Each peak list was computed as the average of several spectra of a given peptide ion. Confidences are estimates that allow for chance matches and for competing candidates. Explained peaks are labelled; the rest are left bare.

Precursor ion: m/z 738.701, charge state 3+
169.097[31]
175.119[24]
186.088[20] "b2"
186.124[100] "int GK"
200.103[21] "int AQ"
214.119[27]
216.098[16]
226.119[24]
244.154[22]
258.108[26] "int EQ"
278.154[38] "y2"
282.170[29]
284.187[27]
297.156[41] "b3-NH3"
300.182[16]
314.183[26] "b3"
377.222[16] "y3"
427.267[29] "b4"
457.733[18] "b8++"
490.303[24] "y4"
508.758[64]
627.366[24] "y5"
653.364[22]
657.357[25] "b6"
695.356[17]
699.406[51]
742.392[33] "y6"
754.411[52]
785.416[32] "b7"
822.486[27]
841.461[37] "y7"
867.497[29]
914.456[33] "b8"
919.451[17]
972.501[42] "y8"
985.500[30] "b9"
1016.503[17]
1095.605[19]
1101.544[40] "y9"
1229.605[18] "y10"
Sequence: [Carbamidomethyl]-AGKITEQEAQEMVDHLVMK 0.95
Modifications: carbamidomethylation on the N-terminus; Theoretical neutral mass: 2213.0820 Da; Source protein: Formate acetyltransferase 1 (pflB, P09373); Position in protein: 294-312; Species: Escherichia coli; Residues whose order the peaks leave open: A1-G2, T5-E6, M18-K19

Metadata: Organism: Escherichia coli. Dissociation method: HCD.